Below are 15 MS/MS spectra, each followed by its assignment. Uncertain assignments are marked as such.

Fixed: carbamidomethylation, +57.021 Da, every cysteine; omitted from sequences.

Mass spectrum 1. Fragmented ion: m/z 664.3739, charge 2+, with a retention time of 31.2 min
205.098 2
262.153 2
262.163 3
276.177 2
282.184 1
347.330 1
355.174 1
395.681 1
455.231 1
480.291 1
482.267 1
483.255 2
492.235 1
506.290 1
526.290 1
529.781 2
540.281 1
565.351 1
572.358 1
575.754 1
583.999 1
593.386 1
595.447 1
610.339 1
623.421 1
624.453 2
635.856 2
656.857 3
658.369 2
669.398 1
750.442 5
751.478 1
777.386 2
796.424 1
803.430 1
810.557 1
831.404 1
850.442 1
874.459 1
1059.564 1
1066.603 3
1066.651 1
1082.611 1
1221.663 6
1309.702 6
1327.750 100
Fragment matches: 262.153 is y2 | 777.386 is y7 | 529.781 is y10++ | 1066.603 is b10
Peptide candidates:
  RLPLAAESLDSR (probable)
Mods: none; Theoretical neutral mass: 1326.7256 Da; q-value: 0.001; Residues whose order the peaks leave open: R1-L2, P3-A5, A6-D10, S11-R12

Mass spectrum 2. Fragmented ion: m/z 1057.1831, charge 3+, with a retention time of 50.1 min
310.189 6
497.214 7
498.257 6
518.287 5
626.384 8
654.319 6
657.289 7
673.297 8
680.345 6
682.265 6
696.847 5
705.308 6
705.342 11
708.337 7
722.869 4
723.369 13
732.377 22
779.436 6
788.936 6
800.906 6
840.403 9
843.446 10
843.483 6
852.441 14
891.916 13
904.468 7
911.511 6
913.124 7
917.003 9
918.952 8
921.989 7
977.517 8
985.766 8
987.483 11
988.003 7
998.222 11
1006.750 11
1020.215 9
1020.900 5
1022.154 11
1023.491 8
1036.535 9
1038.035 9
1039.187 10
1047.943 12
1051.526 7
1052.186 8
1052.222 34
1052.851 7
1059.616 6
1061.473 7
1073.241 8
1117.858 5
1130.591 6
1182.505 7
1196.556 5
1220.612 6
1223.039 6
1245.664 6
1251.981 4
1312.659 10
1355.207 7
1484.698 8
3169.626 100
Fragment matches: 1196.556 is y9 | 705.342 is y11++ | 918.952 is y15++ | 708.337 is b6 | 1220.612 is b11 | 852.441 is b15++ | 1038.035 is b19++ | 722.869 is b13-NH3++ | 843.446 is b15-H2O++ | 921.989 is b17-NH3++ | 680.345 is a6 | 1051.526 is precursor-NH3+++
Peptide candidates:
  SKSNQYPNTSLIQIEGVNTQEEVNWYK (probable)
Mods: none; Theoretical neutral mass: 3168.5364 Da; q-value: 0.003; Residues whose order the peaks leave open: S1-Y6, P7-L11, Q13-E15, V17-N18, Q20-K27

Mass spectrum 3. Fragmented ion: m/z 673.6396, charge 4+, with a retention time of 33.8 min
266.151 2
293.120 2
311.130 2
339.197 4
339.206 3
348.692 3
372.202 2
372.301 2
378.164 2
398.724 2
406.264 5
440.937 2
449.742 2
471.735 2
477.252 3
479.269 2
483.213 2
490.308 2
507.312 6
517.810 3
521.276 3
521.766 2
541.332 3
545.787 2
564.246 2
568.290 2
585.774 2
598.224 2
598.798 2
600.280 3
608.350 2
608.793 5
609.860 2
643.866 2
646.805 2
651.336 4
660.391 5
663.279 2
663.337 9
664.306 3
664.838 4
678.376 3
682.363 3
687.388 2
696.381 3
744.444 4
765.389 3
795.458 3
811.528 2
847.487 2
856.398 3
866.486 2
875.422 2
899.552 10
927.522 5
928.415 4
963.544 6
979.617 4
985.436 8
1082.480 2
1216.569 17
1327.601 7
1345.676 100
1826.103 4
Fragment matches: 811.528 is y8 | 406.264 is y8++ | 979.617 is y10 | 490.308 is y10++ | 660.391 is y14++ | 744.444 is y16++ | 1826.103 is y20 | 696.381 is b8 | 348.692 is b8++ | 795.458 is b9 | 866.486 is b10 | 963.544 is b11 | 678.376 is b16-NH3++
Peptide candidates:
  LAKGPGGDVAPVAAPAPAATPAPTAAVPKK (possible)

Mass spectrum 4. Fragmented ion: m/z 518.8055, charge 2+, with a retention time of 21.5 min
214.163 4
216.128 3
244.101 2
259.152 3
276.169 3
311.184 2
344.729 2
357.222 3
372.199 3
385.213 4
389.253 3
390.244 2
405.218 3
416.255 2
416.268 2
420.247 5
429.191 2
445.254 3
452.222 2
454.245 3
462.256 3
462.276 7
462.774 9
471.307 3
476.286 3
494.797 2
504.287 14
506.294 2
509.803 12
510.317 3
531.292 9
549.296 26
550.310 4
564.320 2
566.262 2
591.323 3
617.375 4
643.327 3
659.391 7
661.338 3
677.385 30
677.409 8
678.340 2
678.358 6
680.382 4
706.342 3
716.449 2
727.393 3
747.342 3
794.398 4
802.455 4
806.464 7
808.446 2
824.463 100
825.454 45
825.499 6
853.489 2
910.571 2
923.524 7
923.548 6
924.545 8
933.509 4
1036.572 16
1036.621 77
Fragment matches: 420.247 is y4 | 549.296 is y5 | 677.385 is y6 | 824.463 is y7 | 923.524 is y8 | 462.256 is y8++ | 617.375 is b5 | 509.803 is precursor-H2O++ | 405.218 is internal FKE | 504.287 is internal VFKE
Peptide candidates:
  LVFKEVSSK (confident)
Mods: none; Theoretical neutral mass: 1035.5964 Da; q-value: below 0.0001; Residues whose order the peaks leave open: V6-K9

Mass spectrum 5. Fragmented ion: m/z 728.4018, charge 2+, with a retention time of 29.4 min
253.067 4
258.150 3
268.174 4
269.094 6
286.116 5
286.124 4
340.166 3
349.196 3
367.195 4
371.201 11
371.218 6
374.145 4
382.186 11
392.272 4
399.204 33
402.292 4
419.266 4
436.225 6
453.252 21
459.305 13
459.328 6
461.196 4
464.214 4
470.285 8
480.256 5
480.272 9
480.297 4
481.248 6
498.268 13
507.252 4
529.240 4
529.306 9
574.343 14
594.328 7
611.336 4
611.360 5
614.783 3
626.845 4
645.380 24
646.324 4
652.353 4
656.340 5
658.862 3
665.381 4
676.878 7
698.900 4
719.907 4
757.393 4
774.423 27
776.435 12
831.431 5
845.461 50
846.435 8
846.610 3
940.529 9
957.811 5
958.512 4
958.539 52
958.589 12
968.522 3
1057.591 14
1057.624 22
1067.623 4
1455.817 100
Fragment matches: 402.292 is y3 | 459.305 is y4 | 574.343 is y5 | 645.380 is y6 | 774.423 is y7 | 845.461 is y8 | 958.539 is y9 | 1057.591 is y10 | 529.306 is y10++ | 286.116 is b3 | 399.204 is b4 | 498.268 is b5 | 611.360 is b6 | 757.393 is y7-NH3 | 940.529 is y9-H2O | 269.094 is b3-NH3 | 480.256 is b5-H2O | 481.248 is b5-NH3 | 594.328 is b6-NH3
Peptide candidates:
  NGNLVLAEADGRVK (confident)
Mods: none; Theoretical neutral mass: 1454.7841 Da; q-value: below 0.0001; Residues whose order the peaks leave open: N1-N3, R12-K14

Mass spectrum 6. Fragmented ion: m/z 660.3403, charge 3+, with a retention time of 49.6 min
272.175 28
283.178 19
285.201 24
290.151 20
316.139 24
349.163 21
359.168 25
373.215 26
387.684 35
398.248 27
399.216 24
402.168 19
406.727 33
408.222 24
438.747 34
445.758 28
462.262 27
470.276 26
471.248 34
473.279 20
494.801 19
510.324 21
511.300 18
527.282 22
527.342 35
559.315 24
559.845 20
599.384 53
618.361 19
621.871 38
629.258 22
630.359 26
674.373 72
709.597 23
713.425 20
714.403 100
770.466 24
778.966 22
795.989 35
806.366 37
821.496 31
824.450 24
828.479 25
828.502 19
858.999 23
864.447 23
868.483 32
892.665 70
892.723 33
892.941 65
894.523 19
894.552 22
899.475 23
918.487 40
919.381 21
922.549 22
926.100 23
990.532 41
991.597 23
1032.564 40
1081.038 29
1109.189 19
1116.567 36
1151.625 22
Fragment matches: 806.366 is y7 | 511.300 is b5 | 674.373 is b6 | 918.487 is b8
Peptide candidates:
  SARPVYPFAAIVGQDEMK (possible)

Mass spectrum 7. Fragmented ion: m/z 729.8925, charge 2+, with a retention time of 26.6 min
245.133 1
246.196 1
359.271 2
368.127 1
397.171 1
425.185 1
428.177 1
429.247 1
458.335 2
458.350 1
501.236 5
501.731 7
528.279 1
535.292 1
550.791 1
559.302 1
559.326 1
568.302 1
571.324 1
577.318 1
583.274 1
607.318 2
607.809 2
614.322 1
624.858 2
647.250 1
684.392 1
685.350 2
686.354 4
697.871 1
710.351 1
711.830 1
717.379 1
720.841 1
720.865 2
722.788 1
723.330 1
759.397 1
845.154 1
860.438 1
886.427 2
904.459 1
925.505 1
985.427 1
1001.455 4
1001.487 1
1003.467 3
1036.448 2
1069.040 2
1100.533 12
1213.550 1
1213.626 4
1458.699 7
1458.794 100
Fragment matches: 359.271 is y3 | 458.335 is y4 | 686.354 is b5 | 886.427 is b7 | 1001.455 is b8 | 501.236 is b8++ | 1100.533 is b9 | 1213.626 is b10 | 607.318 is b10++ | 684.392 is y6-H2O | 428.177 is b3-NH3 | 1458.794 is precursor
Peptide candidates:
  CRQLQAEDVIVK (probable)
Mods: only the fixed ones; Theoretical neutral mass: 1457.7660 Da; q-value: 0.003; Residues whose order the peaks leave open: C1-Q5, A6-E7, V11-K12

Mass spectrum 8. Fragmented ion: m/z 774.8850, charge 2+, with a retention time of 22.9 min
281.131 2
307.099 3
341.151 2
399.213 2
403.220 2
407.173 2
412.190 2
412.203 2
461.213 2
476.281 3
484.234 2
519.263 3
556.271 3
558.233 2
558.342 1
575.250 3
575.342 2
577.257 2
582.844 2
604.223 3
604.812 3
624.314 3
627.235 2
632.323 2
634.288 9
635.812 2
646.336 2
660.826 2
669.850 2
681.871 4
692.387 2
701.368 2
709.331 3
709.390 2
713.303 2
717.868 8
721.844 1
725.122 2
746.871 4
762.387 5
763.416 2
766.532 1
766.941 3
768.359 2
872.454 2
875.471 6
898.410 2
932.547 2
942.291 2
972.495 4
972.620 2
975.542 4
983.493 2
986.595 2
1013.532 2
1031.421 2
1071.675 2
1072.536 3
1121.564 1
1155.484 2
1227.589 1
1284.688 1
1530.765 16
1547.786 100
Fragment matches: 519.263 is y4 | 634.288 is y5 | 762.387 is y6 | 875.471 is y7 | 717.868 is y12++ | 341.151 is b3 | 412.190 is b4 | 575.250 is b5 | 660.826 is y11-NH3++ | 558.233 is b5-NH3 | 635.812 is b11-NH3++
Peptide candidates:
  NPEAYVLKDQESR (confident)
Mods: none; Theoretical neutral mass: 1547.7580 Da; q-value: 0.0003; Residues whose order the peaks leave open: P2-E3, Q10-R13

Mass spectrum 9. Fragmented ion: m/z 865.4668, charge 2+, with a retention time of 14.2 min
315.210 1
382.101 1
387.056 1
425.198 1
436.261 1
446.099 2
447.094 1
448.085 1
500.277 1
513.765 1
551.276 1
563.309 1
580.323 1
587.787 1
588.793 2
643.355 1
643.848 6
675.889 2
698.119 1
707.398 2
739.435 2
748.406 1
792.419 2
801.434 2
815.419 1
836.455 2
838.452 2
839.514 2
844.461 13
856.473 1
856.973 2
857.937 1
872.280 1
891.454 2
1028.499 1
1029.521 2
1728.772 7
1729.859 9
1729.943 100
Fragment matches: 839.514 is y8 | 739.435 is y14++ | 792.419 is b15++ | 856.473 is precursor-H2O++ | 856.973 is precursor-H2O++ iso1
Peptide candidates:
  HDAQPKVDAPVEKPAK (possible)

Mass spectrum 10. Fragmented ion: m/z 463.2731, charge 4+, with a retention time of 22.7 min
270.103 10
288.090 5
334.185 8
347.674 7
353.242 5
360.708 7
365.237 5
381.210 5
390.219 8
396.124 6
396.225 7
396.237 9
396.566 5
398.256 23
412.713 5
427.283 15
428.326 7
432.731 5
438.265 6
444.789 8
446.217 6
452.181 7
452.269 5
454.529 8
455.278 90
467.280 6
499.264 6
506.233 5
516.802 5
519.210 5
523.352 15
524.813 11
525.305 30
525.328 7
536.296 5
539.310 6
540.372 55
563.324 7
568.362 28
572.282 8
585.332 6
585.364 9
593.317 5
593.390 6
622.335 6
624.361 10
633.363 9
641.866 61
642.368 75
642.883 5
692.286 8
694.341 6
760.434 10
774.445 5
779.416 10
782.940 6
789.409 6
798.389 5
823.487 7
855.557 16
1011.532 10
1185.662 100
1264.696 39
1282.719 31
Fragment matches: 779.416 is y6 | 1185.662 is y9 | 1282.719 is y10 | 641.866 is y10++ | 398.256 is b3 | 455.278 is b4 | 568.362 is b5 | 774.445 is b13++ | 381.210 is y6-H2O++ | 1264.696 is y10-H2O | 427.283 is a4 | 540.372 is a5 | 642.368 is y10++ iso1
Peptide candidates:
  RIQGIPHLRPSEYKR (probable)
Mods: none; Theoretical neutral mass: 1849.0435 Da; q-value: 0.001; Residues whose order the peaks leave open: R1-Q3, H7-R9, P10-Y13, K14-R15

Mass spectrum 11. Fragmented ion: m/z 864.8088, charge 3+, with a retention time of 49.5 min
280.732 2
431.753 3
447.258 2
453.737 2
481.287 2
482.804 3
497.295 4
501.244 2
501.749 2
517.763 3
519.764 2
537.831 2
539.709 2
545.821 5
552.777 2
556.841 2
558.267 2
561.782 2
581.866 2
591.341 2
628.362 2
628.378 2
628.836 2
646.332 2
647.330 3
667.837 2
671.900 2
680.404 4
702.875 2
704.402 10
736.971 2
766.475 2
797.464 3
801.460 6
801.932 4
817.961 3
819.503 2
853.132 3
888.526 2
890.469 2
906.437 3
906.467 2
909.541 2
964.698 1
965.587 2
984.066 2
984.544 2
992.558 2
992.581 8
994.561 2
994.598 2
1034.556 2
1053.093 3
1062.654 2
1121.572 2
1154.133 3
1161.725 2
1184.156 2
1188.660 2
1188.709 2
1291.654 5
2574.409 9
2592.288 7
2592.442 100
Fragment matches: 704.402 is y5 | 906.467 is y7 | 453.737 is y7++ | 517.763 is y8++ | 1291.654 is y11 | 646.332 is y11++ | 702.875 is y12++ | 628.362 is b6 | 447.258 is b9++ | 992.581 is b10 | 1188.709 is b12 | 2592.442 is precursor
Peptide candidates:
  GGIPFRPAPVPVLGLSQSDKQCIR (probable)
Mods: only the fixed ones; Theoretical neutral mass: 2591.4006 Da; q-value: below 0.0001; Residues whose order the peaks leave open: G1-R6, P7-P9, P11-V12, G14-S16, S18-D19, K20-R24

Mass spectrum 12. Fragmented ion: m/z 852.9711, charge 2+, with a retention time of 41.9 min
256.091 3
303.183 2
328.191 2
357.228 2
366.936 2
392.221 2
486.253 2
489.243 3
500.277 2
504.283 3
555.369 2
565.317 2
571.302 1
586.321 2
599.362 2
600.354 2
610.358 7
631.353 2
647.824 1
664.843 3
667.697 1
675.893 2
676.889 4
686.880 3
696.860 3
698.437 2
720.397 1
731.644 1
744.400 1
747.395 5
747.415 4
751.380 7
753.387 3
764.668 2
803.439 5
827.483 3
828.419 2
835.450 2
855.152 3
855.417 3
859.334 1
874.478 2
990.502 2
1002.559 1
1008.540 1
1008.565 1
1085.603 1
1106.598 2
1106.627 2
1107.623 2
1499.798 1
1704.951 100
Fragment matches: 303.183 is y3 | 489.243 is y5 | 751.380 is y7 | 1106.598 is y10 | 803.439 is y15++ | 486.253 is b5 | 990.502 is y9-NH3
Peptide candidates:
  VIGSELVQKYVGEGAR (probable)
Mods: none; Theoretical neutral mass: 1703.9206 Da; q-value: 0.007; Residues whose order the peaks leave open: I2-E5, V7-K9, Y10-V11, G12-E13, G14-R16

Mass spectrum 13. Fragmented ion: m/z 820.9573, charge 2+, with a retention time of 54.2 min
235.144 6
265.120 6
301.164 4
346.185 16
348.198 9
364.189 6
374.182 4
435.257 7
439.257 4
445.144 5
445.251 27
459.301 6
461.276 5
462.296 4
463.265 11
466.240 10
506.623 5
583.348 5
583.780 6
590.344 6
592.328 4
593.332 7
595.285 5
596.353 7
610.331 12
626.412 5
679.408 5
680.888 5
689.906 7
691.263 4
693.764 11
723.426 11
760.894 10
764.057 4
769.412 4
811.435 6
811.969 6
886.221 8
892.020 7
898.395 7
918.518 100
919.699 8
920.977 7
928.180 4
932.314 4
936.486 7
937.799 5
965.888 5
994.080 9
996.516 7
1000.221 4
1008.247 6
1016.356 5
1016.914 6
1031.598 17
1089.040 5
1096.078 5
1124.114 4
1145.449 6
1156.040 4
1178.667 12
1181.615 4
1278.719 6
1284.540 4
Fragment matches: 466.240 is y4 | 595.285 is y5 | 918.518 is y8 | 1031.598 is y9 | 1178.667 is y10 | 689.906 is y12++ | 364.189 is b3 | 463.265 is b4 | 610.331 is b5 | 723.426 is b6 | 680.888 is y12-H2O++ | 346.185 is b3-H2O | 445.251 is b4-H2O | 592.328 is b5-H2O | 235.144 is a2 | 811.969 is precursor-H2O++ | 348.198 is internal TVF | 461.276 is internal TVFL
Peptide candidates:
  VYTVFLPLIEGSFR (probable)
Mods: none; Theoretical neutral mass: 1639.8974 Da; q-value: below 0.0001; Residues whose order the peaks leave open: V1-Y2, P7-I9, G11-R14

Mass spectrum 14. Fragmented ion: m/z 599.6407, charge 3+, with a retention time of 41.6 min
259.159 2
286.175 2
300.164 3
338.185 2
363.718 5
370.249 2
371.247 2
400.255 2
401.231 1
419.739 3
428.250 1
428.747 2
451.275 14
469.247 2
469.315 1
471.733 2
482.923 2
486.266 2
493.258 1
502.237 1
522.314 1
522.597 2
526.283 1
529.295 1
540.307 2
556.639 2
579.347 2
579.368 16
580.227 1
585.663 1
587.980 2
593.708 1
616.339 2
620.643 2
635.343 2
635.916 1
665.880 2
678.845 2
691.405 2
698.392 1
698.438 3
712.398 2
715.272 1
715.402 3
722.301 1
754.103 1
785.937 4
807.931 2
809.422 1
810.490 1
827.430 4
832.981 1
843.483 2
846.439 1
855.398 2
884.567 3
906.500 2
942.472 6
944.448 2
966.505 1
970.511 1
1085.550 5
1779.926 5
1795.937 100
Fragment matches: 338.185 is y2 | 451.275 is y3 | 579.368 is y4 | 363.718 is y5++ | 428.250 is y6++ | 970.511 is y7 | 1085.550 is y8 | 635.343 is y10++ | 556.639 is y13+++ | 300.164 is b5++ | 712.398 is b6 | 827.430 is b7 | 942.472 is b8 | 471.733 is b8++ | 809.422 is b7-H2O | 371.247 is a3
Peptide candidates:
  ERLEAIDDEFKLYR (confident)
Mods: none; Theoretical neutral mass: 1795.9105 Da; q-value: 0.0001; Residues whose order the peaks leave open: R2-E4, Y13-R14

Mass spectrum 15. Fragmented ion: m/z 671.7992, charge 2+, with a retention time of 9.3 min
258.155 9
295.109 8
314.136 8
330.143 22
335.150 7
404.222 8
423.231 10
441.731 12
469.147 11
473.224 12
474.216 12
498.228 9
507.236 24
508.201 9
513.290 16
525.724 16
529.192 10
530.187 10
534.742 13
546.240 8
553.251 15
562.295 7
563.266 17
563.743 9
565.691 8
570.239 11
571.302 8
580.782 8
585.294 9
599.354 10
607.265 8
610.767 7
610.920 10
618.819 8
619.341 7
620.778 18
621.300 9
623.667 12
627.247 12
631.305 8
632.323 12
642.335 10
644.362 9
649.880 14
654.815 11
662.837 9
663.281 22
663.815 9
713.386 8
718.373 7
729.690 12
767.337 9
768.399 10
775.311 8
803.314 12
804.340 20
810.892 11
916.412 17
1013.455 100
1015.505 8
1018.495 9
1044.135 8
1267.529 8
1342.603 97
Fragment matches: 335.150 is y2 | 803.314 is y6 | 916.412 is y7 | 1013.455 is y8 | 507.236 is y8++ | 330.143 is b3 | 498.228 is y8-H2O++ | 663.281 is precursor-NH3++
Peptide candidates:
  SNQPLTDDHCR (probable)
Mods: only the fixed ones; Theoretical neutral mass: 1341.5732 Da; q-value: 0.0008; Residues whose order the peaks leave open: S1-Q3, T6-H9, C10-R11

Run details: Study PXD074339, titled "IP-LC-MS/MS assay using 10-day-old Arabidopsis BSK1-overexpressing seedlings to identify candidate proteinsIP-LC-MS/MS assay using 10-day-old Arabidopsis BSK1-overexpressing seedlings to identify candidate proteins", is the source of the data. Sample: Arabidopsis thaliana. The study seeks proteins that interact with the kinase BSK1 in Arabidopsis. Sample details: material: seedlings; time: 10 days; extract: anti-GFP immunoprecipitation. Proteins were digested with trypsin. Instrument: timsTOF Pro (fragmentation by CID).